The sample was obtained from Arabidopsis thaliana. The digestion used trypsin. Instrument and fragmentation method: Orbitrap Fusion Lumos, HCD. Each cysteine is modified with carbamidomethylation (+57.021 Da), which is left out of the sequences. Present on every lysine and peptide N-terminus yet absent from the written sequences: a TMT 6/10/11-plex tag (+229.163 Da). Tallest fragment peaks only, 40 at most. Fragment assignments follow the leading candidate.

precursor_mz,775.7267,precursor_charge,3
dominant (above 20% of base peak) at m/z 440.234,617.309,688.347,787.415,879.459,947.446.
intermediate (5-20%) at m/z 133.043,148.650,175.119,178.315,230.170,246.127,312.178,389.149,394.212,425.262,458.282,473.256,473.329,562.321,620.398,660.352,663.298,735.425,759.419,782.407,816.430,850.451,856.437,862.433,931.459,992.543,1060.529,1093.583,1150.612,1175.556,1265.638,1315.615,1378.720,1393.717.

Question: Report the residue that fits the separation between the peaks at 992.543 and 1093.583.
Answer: The match is threonine (T): gap 101.040, residue mass 101.048.

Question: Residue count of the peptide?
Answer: Peptide length = 20 residues.

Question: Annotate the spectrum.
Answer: 175.12 y1 +R, 312.18 y2 +H, 425.26 y3 +L, 562.32 y4 +H, 782.41 y6 +GY, 879.46 y7 +P, 440.23 y7++, 992.54 y8 +L, 1093.58 y9 +T, 1150.61 y10 +G, 1265.64 y11 +D, 1378.72 y12 +L, 473.26 b3 +GAD, 617.31 b5 +SG, 688.35 b6 +A, 787.42 b7 +V, 947.45 b8 +C, 1060.53 b9 +L, 1175.56 b10 +D, 862.43 y7-NH3, 1315.62 b12-H2O, 660.35 a6, 759.42 a7, 389.15 int CLD, 133.04 imm. C(cam), 230.17 tag ion

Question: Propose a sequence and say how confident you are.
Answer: GADSGAVCLDGTLPGYHLHR
Assignment confidence: very strong, 99%